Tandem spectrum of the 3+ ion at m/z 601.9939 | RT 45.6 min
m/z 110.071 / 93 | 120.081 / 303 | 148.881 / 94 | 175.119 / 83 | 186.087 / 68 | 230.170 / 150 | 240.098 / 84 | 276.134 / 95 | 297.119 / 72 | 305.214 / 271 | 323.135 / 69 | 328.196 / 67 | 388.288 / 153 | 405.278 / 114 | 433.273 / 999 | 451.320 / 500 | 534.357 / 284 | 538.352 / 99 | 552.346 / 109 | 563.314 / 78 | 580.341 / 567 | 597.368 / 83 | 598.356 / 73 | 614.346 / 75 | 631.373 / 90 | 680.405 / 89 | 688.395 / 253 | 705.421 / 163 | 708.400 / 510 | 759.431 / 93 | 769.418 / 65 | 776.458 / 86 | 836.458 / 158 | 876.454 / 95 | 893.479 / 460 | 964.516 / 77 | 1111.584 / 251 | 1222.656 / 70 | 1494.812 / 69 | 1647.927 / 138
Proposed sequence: [TMTpro]-QFQQGAAGNM[Oxidation]K[TMTpro]
ID confidence: confident
Runners-up: none
Modifications: a TMTpro tag on the N-terminus, oxidation on M10 and a TMTpro tag on K11
Calculated mass: 1802.9594 Da
Explained intensity: 71%
Order not fixed by the main ion series: G8-N9
Explained peaks: {"433.273": "b1", "580.341": "b2", "708.400": "b3", "451.320": "y1", "893.479": "b5", "120.081": "imm(F)", "534.357": "y2-64", "305.214": "whole tag", "705.421": "y4-64", "836.458": "b4", "405.278": "a1", "552.346": "a2", "876.454": "b5-17", "276.134": "internal FQ", "680.405": "a3", "776.458": "y5-64", "563.314": "b2-17", "964.516": "b6", "598.356": "y2", "186.087": "internal QG", "769.418": "y4"}

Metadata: The sample originates from Mus musculus. Recorded for this sample: material: chondrocytes; extract: total protein (unenriched); fraction: 07. Enzymatic digestion was performed using trypsin. Analysis was carried out on Orbitrap Fusion Lumos.